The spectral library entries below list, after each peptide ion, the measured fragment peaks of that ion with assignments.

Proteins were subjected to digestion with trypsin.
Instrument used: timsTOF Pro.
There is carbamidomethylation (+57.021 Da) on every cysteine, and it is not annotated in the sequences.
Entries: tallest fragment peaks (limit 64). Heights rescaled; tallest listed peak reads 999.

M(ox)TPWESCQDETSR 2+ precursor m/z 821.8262
274.1040	28	?
284.1417	29	?
295.1013	23	?
307.1429	21	?
345.1400	31	?
413.1804	22	int(PWE)
460.1428	36	?
492.2472	22	y4
504.2194	34	?
506.1309	20	?
531.1854	20	?
532.2198	32	b4
534.2119	19	?
575.6259	19	?
581.1286	21	?
606.5411	21	?
609.2321	18	?
613.0949	22	?
623.7288	18	?
638.3443	20	?
641.2639	21	?
661.2642	49	b5
671.3127	29	?
674.2304	22	?
685.1740	21	?
691.2322	46	?
694.3577	21	?
697.6277	22	?
697.8071	35	?
717.3056	25	y6-H2O
718.2515	26	?
734.2943	35	?
735.3218	33	y6
740.3161	22	?
743.2520	36	?
743.3001	27	?
744.9037	22	?
751.2304	19	?
751.3789	64	?
781.8288	19	?
788.8253	94	?
806.2523	26	?
812.8812	21	?
838.4102	44	?
894.3011	19	?
895.3487	21	y7
982.3885	75	y8
1010.4608	91	?
1111.4319	66	y9
1139.5024	22	?
1192.4636	19	?
1280.4515	27	b10
1297.5012	43	y10
1299.5323	53	?
1394.5601	999	y11
1471.0844	22	?
1493.1425	23	?
1495.6052	48	y12
1624.6312	413	?
1641.7345	47	?
1642.6514	604	p
1644.5846	46	?
1644.6467	188	?
2461.3052	63	?
Conf.: almost certain, 99%

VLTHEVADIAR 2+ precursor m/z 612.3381
239.1129	22	int(TH)
335.1913	29	?
342.2122	15	y3-NH3
352.1985	30	int(LTH)
359.2375	202	y3
362.1852	22	?
368.1528	64	int(THE)
371.2408	29	?
404.2233	19	?
405.2601	28	?
415.1797	25	int(EVAD)
423.2678	51	a4
428.1992	15	?
433.2534	39	b4-H2O
447.2491	25	?
449.2112	23	?
451.2652	42	b4
455.7532	29	?
457.2413	39	y4-NH3
474.2582	69	?
475.7375	22	?
480.2430	28	?
481.2374	26	int(LTHE)
482.2470	17	?
506.2227	21	?
509.2293	25	?
510.2504	31	?
510.2652	20	?
511.2541	34	?
535.3029	18	?
536.3152	15	?
538.2574	18	?
545.2856	23	?
545.3017	350	y5
549.7861	16	?
552.2408	63	?
552.3148	32	a5
553.7985	39	y10-H2O++
580.3061	151	b5
609.2604	22	?
609.3275	20	?
628.3495	17	?
644.3719	799	y6
653.2894	29	?
665.3230	41	?
679.3749	84	b6
729.4266	15	?
750.4222	22	?
755.3993	190	y7-H2O
766.3701	60	?
773.4126	999	y7
865.4393	85	b8
874.4484	73	?
893.4713	17	?
910.4689	950	y8
932.4395	54	?
977.4819	67	?
993.5095	191	y9-H2O
1011.5182	843	y9
1011.5652	23	?
1055.5640	28	?
1124.6035	162	y10
1205.6542	141	?
1223.6694	587	p
Conf.: almost certain, 99%

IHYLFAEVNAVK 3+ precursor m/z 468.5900
108.9911	41	?
211.1401	50	?
240.1293	92	?
246.1814	44	y2
251.1479	256	b2
255.1517	66	b4-H2O++
285.1538	45	int(VNA)
290.1263	49	?
303.0503	52	?
317.2174	74	y3
318.6090	42	?
324.6302	46	?
325.1494	89	?
326.1712	51	?
329.1241	88	?
343.1978	57	?
345.6751	61	?
357.1736	50	?
360.4577	71	?
364.2451	58	?
365.2409	45	?
369.1760	67	?
371.1228	39	?
380.1684	41	?
384.2701	42	?
387.2311	49	?
388.2268	42	?
396.1835	65	?
396.2024	109	b3-H2O
397.1984	44	?
414.2114	999	b3
414.2527	74	?
414.8049	82	?
415.1810	45	?
424.2202	56	int(YLF)
431.2610	261	y4
433.2640	39	?
441.2138	50	?
442.2071	84	?
442.2227	67	?
443.2132	114	?
458.2509	49	?
484.2734	40	?
485.2340	66	?
499.2967	49	?
527.3004	161	b4
560.3229	48	?
564.3223	45	?
588.2671	228	?
610.2325	42	?
620.1766	41	?
641.3589	126	y6-H2O
647.3809	105	?
659.3748	229	y6
674.3677	127	b5
676.3701	60	?
684.2166	45	?
713.3859	47	y7-NH3
730.4075	87	y7
735.1721	44	?
735.3041	39	?
746.4062	54	?
843.4389	42	?
877.4767	59	y8
Conf.: highly likely, 90%

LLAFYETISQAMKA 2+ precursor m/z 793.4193
227.1745	105	b2
256.1637	140	?
298.2110	382	b3
299.1716	78	?
300.1690	136	?
327.2398	149	?
355.2307	117	?
374.2401	85	?
376.1487	85	?
417.2856	88	a4
420.2261	123	y4
445.2787	108	b4
483.2889	153	?
495.2574	113	int(LAFY)
523.2139	127	?
531.2552	77	y5-NH3
535.2225	214	?
548.2834	68	y5
549.2210	168	?
553.2626	59	?
594.2867	59	?
596.3719	115	?
603.3149	65	?
612.3126	92	?
613.2852	106	?
630.3109	62	?
635.3156	488	y6
636.3074	132	?
648.3109	94	?
697.3542	114	?
707.3405	116	?
722.3343	148	?
725.3821	109	?
729.3279	78	?
748.3981	340	y7
749.3577	314	?
759.3589	112	?
768.3986	66	?
820.4214	81	b7-H2O
838.4362	77	b7
849.4441	694	y8
864.3828	252	?
905.4002	151	?
933.5076	117	b8-H2O
940.4465	68	?
960.4731	147	y9-H2O
975.4240	89	?
978.4888	999	y9
993.4290	602	?
993.4681	135	?
1054.5660	61	?
1106.5154	412	?
1141.5524	937	y10
1172.6508	115	?
1198.5447	62	?
1216.5500	342	?
1234.5748	621	?
1288.6135	174	y11
1290.6274	104	?
1333.6459	101	?
1359.6499	446	y12
1370.6182	84	?
1481.7206	78	?
1569.8113	119	?
Conf.: almost certain, 99%

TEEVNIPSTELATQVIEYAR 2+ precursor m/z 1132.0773
329.1760	33	?
342.1280	31	b3-H2O
344.1614	30	?
360.1417	32	b3
398.1883	20	?
409.2157	35	y3
438.2369	26	?
459.2095	38	b4
483.1682	36	?
511.2063	26	?
513.2748	26	?
528.2181	28	?
538.2556	78	y4
539.2909	21	?
555.2406	40	b5-H2O
557.2936	21	?
569.2649	20	?
570.2432	43	?
573.2520	293	b5
614.2853	25	?
623.3091	42	?
624.2858	21	?
641.3113	65	?
651.2642	36	?
651.3123	22	?
658.3370	88	a6
668.3307	58	b6-H2O
669.3090	81	b6-NH3
686.3349	761	b6
687.3574	101	?
749.6688	27	?
750.3999	29	y6
751.4221	59	?
783.3883	77	b7
785.8077	20	?
845.9537	29	y15++
894.9681	27	?
927.4863	21	?
954.0157	25	?
979.5178	23	y8
980.5194	52	?
1008.9397	27	?
1010.6464	26	?
1017.0417	20	y18++
1027.9283	28	?
1050.5892	35	?
1051.5741	26	?
1100.5050	27	b10
1103.5547	24	?
1104.9480	29	?
1109.4575	33	?
1113.9553	26	?
1115.9899	28	?
1123.1025	24	?
1124.0045	20	?
1125.0630	40	?
1163.7095	20	?
1213.5985	29	b11
1214.5835	31	?
1372.9907	24	?
1403.5098	24	?
1577.8187	324	y14
2205.0073	66	?
2263.1433	999	p
Conf.: almost certain, 99%